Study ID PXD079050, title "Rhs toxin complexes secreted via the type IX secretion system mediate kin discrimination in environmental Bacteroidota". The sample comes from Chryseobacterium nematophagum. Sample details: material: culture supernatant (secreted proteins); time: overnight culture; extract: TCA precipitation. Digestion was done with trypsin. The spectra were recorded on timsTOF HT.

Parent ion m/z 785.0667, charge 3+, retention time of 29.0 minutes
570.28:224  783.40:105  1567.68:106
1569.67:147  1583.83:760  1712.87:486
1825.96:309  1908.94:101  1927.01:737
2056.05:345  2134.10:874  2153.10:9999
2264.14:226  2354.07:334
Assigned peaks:
m/z 1583.83: y14
m/z 1712.87: y15 +E
m/z 1825.96: y16 +L
m/z 1927.01: y17 +T
m/z 2056.05: y18 +E
m/z 2153.10: y19 +P
m/z 2264.14: y20-H2O
m/z 570.28: internal-PETLE
Sequence: AEPETLEPAQEEKTVEKEAPK
Estimated probability: 90%
Modifications: none
Monoisotopic mass: 2352.1697 Da
Error: +3.7 ppm
Bonds covered: 6 of 20
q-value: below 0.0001
Neutral mass: 2352.178 Da
Order not shown by the fragments: A1-E2, P8-K21